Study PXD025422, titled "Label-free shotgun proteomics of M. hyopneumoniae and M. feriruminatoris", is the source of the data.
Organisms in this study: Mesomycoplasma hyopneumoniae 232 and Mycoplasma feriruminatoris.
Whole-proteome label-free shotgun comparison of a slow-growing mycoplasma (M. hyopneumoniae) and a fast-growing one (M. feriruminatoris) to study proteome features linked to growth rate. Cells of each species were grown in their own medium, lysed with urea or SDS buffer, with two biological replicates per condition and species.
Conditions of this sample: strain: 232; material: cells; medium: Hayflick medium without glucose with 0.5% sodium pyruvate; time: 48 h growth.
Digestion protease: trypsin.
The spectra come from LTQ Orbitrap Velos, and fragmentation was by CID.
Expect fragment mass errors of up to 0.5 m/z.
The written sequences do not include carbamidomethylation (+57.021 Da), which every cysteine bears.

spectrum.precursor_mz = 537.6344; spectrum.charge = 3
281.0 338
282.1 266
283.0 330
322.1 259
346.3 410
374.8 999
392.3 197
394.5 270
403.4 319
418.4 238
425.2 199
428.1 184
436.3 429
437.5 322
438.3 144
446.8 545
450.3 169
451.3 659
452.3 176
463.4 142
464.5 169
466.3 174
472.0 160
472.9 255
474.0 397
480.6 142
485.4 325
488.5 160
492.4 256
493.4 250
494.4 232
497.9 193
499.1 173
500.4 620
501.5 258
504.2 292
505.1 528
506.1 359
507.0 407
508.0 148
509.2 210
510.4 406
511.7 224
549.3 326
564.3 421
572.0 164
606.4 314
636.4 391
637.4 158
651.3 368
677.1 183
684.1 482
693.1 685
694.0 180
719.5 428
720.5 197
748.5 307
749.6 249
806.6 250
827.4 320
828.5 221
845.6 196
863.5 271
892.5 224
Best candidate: IIEHLISGPSLEFR
Probability: 99%
Modifications: none
Intensity explained: 35%
Backbone bonds with an ion: 9 of 13
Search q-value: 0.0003
Taxon: Mesomycoplasma hyopneumoniae
Measured neutral mass: 1609.881 Da
Labelled peaks:
281.0 338 <?>
282.1 266 <?>
283.0 330 <?>
322.1 259 <y2>
346.3 410 <?>
374.8 999 <y6^2+>
392.3 197 <?>
394.5 270 <?>
403.4 319 <y7^2+>
418.4 238 <?>
425.2 199 <?>
428.1 184 <?>
436.3 429 <?>
437.5 322 <?>
438.3 144 <?>
446.8 545 <y8^2+>
450.3 169 <?>
451.3 659 <y3>
452.3 176 <y3 13C>
463.4 142 <?>
464.5 169 <?>
466.3 174 <?>
472.0 160 <b9-H2O^2+>
472.9 255 <?>
474.0 397 <?>
480.6 142 <?>
485.4 325 <?>
488.5 160 <?>
492.4 256 <?>
493.4 250 <?>
494.4 232 <?>
497.9 193 <?>
499.1 173 <?>
500.4 620 <?>
501.5 258 <?>
504.2 292 <?>
505.1 528 <?>
506.1 359 <?>
507.0 407 <?>
508.0 148 <?>
509.2 210 <?>
510.4 406 <?>
511.7 224 <?>
549.3 326 <?>
564.3 421 <y4>
572.0 164 <b11-H2O^2+>
606.4 314 <b5>
636.4 391 <?>
637.4 158 <?>
651.3 368 <y5>
677.1 183 <?>
684.1 482 <?>
693.1 685 <y12^2+>
694.0 180 <?>
719.5 428 <b6>
720.5 197 <b6 13C>
748.5 307 <y6>
749.6 249 <?>
806.6 250 <b7>
827.4 320 <?>
828.5 221 <?>
845.6 196 <?>
863.5 271 <b8>
892.5 224 <y8>